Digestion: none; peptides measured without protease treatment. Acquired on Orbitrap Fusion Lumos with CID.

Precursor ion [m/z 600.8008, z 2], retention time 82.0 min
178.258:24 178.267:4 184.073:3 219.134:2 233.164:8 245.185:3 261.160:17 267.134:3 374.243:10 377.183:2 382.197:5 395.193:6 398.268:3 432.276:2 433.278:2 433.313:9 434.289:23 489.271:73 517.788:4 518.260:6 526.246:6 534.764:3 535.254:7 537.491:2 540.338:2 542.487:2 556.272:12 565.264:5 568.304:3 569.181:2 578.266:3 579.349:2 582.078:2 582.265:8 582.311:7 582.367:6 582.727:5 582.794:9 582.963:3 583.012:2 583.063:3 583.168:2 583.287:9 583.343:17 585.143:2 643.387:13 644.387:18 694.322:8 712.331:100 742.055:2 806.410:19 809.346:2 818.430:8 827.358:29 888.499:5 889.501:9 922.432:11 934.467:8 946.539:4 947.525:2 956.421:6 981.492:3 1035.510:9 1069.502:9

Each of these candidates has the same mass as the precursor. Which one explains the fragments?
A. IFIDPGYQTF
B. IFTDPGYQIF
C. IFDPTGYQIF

Choice A (IFIDPGYQTF).

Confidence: very high
Ions assigned: 267.134 -> y2, 395.193 -> y3, 712.331 -> y6, 827.358 -> y7, 261.160 -> b2, 374.243 -> b3, 489.271 -> b4, 806.410 -> b7, 934.467 -> b8, 1035.510 -> b9, 377.183 -> y3-H2O, 694.322 -> y6-H2O, 809.346 -> y7-H2O, 922.432 -> y8-H2O, 1069.502 -> y9-H2O, 233.164 -> a2